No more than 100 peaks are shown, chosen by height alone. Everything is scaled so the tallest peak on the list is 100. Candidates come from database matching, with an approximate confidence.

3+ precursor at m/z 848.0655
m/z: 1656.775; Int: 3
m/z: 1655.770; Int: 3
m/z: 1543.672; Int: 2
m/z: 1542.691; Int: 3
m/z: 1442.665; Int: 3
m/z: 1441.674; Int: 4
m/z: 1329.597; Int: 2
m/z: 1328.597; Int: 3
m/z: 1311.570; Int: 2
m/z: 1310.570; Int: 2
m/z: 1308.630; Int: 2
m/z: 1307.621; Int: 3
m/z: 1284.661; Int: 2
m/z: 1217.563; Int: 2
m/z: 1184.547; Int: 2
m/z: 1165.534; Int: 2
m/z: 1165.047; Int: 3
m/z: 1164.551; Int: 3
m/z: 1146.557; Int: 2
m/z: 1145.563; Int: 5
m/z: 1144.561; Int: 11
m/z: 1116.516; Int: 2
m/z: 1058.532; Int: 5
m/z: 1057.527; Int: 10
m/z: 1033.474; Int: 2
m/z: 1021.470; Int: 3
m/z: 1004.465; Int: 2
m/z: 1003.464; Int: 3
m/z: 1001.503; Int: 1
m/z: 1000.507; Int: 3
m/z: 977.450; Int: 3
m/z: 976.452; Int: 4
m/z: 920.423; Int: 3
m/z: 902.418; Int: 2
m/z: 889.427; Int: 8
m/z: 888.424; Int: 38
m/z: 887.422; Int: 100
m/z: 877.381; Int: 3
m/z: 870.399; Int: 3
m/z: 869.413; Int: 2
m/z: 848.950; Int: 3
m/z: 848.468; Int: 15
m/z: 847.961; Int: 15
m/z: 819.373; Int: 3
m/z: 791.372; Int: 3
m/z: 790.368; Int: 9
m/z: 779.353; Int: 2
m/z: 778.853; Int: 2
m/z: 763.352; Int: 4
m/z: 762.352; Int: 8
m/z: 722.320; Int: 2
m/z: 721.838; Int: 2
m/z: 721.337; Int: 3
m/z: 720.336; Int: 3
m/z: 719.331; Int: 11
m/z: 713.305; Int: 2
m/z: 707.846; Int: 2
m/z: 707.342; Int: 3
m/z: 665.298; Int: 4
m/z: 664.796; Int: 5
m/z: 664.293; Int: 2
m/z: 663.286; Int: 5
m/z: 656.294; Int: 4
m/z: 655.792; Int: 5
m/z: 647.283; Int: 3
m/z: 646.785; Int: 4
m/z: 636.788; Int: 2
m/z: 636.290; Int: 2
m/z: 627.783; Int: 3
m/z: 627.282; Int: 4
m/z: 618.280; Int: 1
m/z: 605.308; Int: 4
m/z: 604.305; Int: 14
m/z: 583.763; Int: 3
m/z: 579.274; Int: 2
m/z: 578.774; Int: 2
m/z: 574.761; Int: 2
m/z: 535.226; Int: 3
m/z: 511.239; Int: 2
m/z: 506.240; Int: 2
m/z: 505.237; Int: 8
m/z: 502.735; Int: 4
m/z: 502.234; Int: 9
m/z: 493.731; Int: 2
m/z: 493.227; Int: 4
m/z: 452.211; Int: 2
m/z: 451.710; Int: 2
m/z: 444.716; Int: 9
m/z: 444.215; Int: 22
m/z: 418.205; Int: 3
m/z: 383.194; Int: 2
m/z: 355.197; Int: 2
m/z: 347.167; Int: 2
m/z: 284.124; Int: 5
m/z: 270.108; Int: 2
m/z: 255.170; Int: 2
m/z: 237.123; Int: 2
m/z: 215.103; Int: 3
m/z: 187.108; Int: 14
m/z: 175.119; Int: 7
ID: DVPGDQHQVGTTYSGLPADVSAGDR
Confidence: 99%
Molecular formula: C106H164N32O41; Precursor error: +0.6 ppm; Cleavages seen: 16 of 24; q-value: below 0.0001; Protein's organism: Frankia alni; Neutral mass: 2541.175 Da; Order not shown by the fragments: D1-V2, P3-Q8, G23-D24
Marked peaks:
887.422 → y9+
888.424 → y9+ M+1
444.215 → y9++
187.108 → a2+
604.305 → y6+
719.331 → y7+
1144.561 → y12+
1057.527 → y11+
790.368 → y8+
444.716 → y9++ M+1
889.427 → y9+ M+2
505.237 → y5+
175.119 → y1+
1145.563 → y12+ M+1
1058.532 → y11+ M+1
663.286 → int. PGDQHQ
284.124 → int. PAD
976.452 → b9+
605.308 → y6+ M+1
1655.770 → b16+
1165.047 → y23++ M+1
1000.507 → y10+
977.450 → b9+ M+1
1307.621 → y13+
720.336 → y7+ M+1
819.373 → b16-H2O++
1656.775 → b16+ M+1
1164.551 → y23++
1021.470 → y20-NH3++
215.103 → b2+
535.226 → int. PGDQH
418.205 → y4+
791.372 → y8+ M+1
1542.691 → b15+
877.381 → b8+
870.399 → y9-NH3+
721.337 → y7+ M+2
355.197 → int. SGLP
383.194 → int. PADV
1217.563 → b12-H2O+
869.413 → y9-H2O+
270.108 → int. PGD
1308.630 → y13+ M+1
347.167 → y3+
664.293 → int. PGDQHQ M+1
1146.557 → y12+ M+2
506.240 → y5+ M+1
1116.516 → b11-H2O+
1184.547 → b24++
1033.474 → b10+
618.280 → b12++
1001.503 → y10+ M+1

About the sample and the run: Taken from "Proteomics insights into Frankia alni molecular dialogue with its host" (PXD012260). The sample was obtained from Frankia alni ACN14a. Sample conditions: strain: ACN14a. Digestion of the proteins employed trypsin. Acquisition instrument: Q Exactive.